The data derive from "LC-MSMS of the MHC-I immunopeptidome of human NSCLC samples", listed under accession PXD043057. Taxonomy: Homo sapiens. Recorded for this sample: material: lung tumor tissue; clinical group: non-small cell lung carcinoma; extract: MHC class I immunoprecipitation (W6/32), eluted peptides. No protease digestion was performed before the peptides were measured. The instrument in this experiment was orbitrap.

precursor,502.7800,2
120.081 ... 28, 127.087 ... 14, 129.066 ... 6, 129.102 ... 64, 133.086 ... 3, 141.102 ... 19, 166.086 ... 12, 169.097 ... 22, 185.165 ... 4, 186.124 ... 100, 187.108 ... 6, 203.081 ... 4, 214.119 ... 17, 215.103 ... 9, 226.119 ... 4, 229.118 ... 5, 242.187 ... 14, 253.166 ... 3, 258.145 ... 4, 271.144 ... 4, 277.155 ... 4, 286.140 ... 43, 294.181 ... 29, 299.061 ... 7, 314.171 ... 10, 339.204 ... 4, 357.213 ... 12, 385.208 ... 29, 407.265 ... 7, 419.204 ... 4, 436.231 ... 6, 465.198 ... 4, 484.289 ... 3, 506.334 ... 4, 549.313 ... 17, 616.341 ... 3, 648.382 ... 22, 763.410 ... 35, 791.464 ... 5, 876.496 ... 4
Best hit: GALDVIRNF
Probability correct: 99%
Modifications: none | Molecular formula: C45H73N13O13 | Theoretical neutral mass: 1003.5451 Da | Precursor error: +0.4 ppm | Matched intensity: 23% | Bonds covered: 6 of 8 | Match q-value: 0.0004 | Source protein: RNA-binding protein RO60 (RO60, P10155) | Species: Homo sapiens
Ions assigned: 120.081 -> Imm-F, 129.066 -> b2, 166.086 -> y1, 419.204 -> y3-NH3, 436.231 -> y3, 484.289 -> int. DVIR, 549.313 -> y4, 648.382 -> y5, 763.410 -> y6, 876.496 -> y7